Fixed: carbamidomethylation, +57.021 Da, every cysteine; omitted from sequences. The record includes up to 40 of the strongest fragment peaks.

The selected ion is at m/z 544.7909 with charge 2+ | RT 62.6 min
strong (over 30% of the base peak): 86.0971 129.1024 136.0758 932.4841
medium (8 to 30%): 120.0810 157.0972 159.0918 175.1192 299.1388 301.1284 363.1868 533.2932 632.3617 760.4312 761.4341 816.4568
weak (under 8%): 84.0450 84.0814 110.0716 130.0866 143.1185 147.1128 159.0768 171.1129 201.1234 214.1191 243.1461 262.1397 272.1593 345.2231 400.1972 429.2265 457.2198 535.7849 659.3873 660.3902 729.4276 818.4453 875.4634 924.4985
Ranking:
#1 GVGGWVGLTDK (confidence 99%)
PTMs: none | Formula: C49H77N13O15 | Calculated monoisotopic mass: 1087.5662 Da | Error: +1.0 ppm | Intensity explained: 64% | Bonds covered: 8 of 10 | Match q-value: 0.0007 | Protein: Membrane protein insertase YidC (yidC, A0ABX6EF81) | Location: 258-268 | Measured neutral mass: 1087.567 Da | Residues whose order the peaks leave open: G1-V2, G7-L8
Peaks accounted for: 84.0814 (imm K-17); 86.0971 (imm L/I); 129.1024 (a2); 130.0866 (y1-17); 143.1185 (GL-28 internal); 147.1128 (y1); 157.0972 (b2); 159.0918 (imm W); 171.1129 (GL internal); 214.1191 (b3); 262.1397 (y2); 272.1593 (GLT internal); 301.1284 (GGW internal); 363.1868 (y3); 400.1972 (VGGW internal); 429.2265 (y8-18^2); 457.2198 (b5); 533.2932 (y5); 535.7849 (precursor-18^2); 632.3617 (y6); 818.4453 (y7); 875.4634 (y8); 932.4841 (y9)

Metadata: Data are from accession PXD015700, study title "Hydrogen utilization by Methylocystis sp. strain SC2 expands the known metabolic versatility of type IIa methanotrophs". Sample organism: Methylocystis hydrogenophila. Protease: trypsin. Analysis was carried out on Q Exactive.